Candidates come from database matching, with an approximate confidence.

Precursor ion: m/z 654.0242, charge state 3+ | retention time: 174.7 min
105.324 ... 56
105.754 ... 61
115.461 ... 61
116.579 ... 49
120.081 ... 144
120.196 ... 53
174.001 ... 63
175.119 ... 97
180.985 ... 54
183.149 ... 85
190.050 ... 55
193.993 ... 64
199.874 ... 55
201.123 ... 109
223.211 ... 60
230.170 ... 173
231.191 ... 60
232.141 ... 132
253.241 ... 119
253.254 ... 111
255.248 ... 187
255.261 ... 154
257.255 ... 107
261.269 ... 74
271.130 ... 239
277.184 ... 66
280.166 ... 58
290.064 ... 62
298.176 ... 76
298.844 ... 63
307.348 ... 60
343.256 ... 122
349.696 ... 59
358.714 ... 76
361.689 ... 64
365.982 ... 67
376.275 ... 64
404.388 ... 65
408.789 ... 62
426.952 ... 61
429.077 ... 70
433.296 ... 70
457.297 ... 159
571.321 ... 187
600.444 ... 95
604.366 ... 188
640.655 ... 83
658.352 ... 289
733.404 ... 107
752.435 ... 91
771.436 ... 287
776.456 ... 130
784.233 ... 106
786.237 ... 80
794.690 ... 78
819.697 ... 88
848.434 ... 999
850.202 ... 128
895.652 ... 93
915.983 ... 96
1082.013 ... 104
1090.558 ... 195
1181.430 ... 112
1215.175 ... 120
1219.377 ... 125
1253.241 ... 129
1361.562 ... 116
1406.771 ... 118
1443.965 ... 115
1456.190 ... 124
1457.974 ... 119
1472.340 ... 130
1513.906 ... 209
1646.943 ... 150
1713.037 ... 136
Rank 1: (+229.16)-INFEDLEVISPIEGR [confident]
Modifications: a TMT 6/10/11-plex tag on the N-terminus | Monoisotopic mass: 1959.0516 Da | Intensity explained: 36% | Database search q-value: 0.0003 | Protein: dolichyl-diphosphooligosaccharide--protein glycotransferase (MGAL_10B040928, A0A8B6GD52) | Position in protein: 780-794 | Observed mass: 1959.051 Da | Stretches of unproven order: L6-E7, P11-E13
Annotation: 120.081 -> Imm-F, 175.119 -> y1, 230.170 -> tag ion, 232.141 -> y2, 280.166 -> int ISP-H2O, 298.176 -> int ISP, 343.256 -> b1, 457.297 -> b2, 571.321 -> y5, 604.366 -> b3, 658.352 -> y6, 733.404 -> b4, 771.436 -> y7, 848.434 -> b5, 1090.558 -> b7

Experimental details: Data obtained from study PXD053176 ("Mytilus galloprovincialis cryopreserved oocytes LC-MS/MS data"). Organism(s): Mytilus galloprovincialis. Sample conditions: material: oocytes; multiplexed conditions: seawater control, DMSO 1.5 M, ethylene glycol 1.5 M, each cryoprotectant with flash freezing or monitored slow freezing; fraction: 4. Protease: trypsin. The peptides were measured on LTQ Orbitrap Elite.